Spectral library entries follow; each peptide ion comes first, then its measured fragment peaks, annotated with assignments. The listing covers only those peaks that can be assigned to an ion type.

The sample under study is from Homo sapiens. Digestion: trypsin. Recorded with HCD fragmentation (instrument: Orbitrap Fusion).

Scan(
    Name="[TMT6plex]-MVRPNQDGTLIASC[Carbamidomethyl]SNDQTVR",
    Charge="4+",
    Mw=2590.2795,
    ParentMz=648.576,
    mz=np.array([133.043, 158.092, 175.118, 230.170, 248.069, 274.187, 375.234, 486.269, 503.292, 535.783, 564.290, 599.355, 605.813, 614.817, 616.373, 618.313, 662.358, 671.359, 727.902, 732.360, 763.424, 797.930, 798.432, 802.371, 806.932, 819.394, 979.425, 1066.454, 1137.489, 1228.626]),
    I=np.array([238, 75, 515, 304, 57, 81, 122, 60, 246, 774, 120, 50, 190, 725, 96, 155, 78, 999, 364, 176, 186, 59, 65, 68, 48, 440, 160, 203, 141, 51]),
    ann=["imm(C(cam))", "y_1-NH3+", "y_1+", "whole tag", "SC[Carbamidomethyl] internal", "y_2+", "y_3+", "y_4-NH3+", "y_4+", "b_7++", "b_8++", "b_3-NH3+", "b_9-H2O++", "b_9++", "b_3+", "y_5+", "b_10-H2O++", "b_10++", "b_11++", "y_6+", "b_12++", "b_13-H2O++", "b_13-H2O++ 13C", "y_7-NH3+", "b_13++", "y_7+", "y_8+", "y_9+", "y_10+", "b_9+"]
)
Probability correct: 99%

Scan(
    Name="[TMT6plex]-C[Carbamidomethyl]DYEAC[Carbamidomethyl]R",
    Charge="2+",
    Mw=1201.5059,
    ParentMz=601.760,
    mz=np.array([133.043, 158.092, 175.119, 230.170, 318.121, 362.206, 406.182, 505.228, 668.286, 698.287, 769.334, 797.330, 813.316, 868.359]),
    I=np.array([135, 234, 713, 999, 63, 49, 87, 208, 111, 136, 53, 194, 46, 64]),
    ann=["imm(C(cam))", "y_1-NH3+", "y_1+", "whole tag", "y_2-NH3+", "a_1+", "y_3+", "b_2+", "b_3+", "y_5+", "a_4+", "b_4+", "y_6+", "b_5+"]
)
Probability correct: 99%

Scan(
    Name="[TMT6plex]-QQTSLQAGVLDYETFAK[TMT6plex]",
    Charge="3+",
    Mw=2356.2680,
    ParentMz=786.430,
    mz=np.array([120.080, 136.075, 230.170, 358.227, 376.274, 447.312, 587.329, 594.385, 656.355, 674.366, 695.427, 769.430, 824.473, 915.507, 986.545, 1043.566, 1102.554, 1142.639]),
    I=np.array([328, 459, 999, 58, 851, 397, 122, 203, 91, 274, 270, 56, 99, 223, 125, 301, 95, 101]),
    ann=["imm(F)", "imm(Y)", "whole tag", "b_1+", "y_1+", "y_2+", "b_3+", "y_3+", "b_4-H2O+", "b_4+", "y_4+", "b_5-H2O+", "y_5+", "b_6+", "b_7+", "b_8+", "y_7+", "b_9+"]
)
Probability correct: 99%

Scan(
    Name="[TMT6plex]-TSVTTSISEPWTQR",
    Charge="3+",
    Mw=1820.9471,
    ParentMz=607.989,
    mz=np.array([158.092, 159.091, 171.076, 173.128, 175.118, 189.086, 201.123, 217.082, 230.170, 256.144, 284.137, 286.149, 331.216, 344.177, 404.223, 418.248, 489.324, 517.320, 590.296, 600.357, 618.366, 670.323, 687.355, 701.404, 719.414, 778.445, 788.436, 806.446, 816.401, 903.432, 988.552]),
    I=np.array([85, 183, 87, 166, 474, 134, 102, 79, 999, 90, 134, 78, 123, 145, 170, 226, 99, 467, 123, 155, 317, 146, 906, 230, 201, 90, 358, 293, 103, 418, 80]),
    ann=["y_1-NH3+", "imm(W)", "TS-H2O internal", "VT-CO internal", "y_1+", "TS internal", "VT internal", "SE internal", "whole tag", "PW-CO internal", "PW internal", "y_2-NH3+", "b_1+", "y_5++", "y_3+", "b_2+", "a_3+", "b_3+", "y_4+", "b_4-H2O+", "b_4+", "y_5-NH3+", "y_5+", "b_5-H2O+", "b_5+", "a_6+", "b_6-H2O+", "b_6+", "y_6+", "y_7+", "b_8-H2O+"]
)
Probability correct: 99%

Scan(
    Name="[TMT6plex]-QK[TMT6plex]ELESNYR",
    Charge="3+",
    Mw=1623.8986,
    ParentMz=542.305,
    mz=np.array([136.076, 158.093, 175.118, 230.170, 321.154, 358.232, 422.769, 479.312, 539.257, 587.349, 644.370, 781.378]),
    I=np.array([535, 235, 999, 870, 107, 132, 386, 237, 166, 223, 204, 168]),
    ann=["imm(Y)", "y_1-NH3+", "y_1+", "whole tag", "y_2-NH3+", "b_1+", "b_3++", "b_4++", "y_4+", "b_6++", "b_7++", "y_6+"]
)
Probability correct: 99%

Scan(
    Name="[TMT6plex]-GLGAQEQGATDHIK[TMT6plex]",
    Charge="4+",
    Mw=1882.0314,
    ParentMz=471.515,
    mz=np.array([230.170, 253.093, 287.191, 313.712, 354.142, 371.226, 372.282, 376.275, 400.275, 412.744, 421.751, 429.303, 457.297, 476.774, 485.779, 489.359, 500.339, 528.333, 540.805, 541.297, 605.320, 626.422, 628.398, 656.392, 741.440, 785.435, 842.491]),
    I=np.array([230, 76, 111, 294, 60, 79, 93, 659, 201, 55, 113, 53, 999, 51, 246, 449, 253, 606, 53, 203, 48, 221, 81, 250, 94, 96, 49]),
    ann=["whole tag", "DH internal", "b_1+", "y_3++", "TDH internal", "y_4++", "a_2+", "y_1+", "b_2+", "y_5-H2O++", "y_5++", "a_3+", "b_3+", "y_7-H2O++", "y_7++", "y_2+", "a_4+", "b_4+", "y_8-H2O++", "y_8-NH3++", "y_9-H2O++", "y_3+", "a_5+", "b_5+", "y_4+", "b_6+", "y_5+"]
)
Probability correct: 99%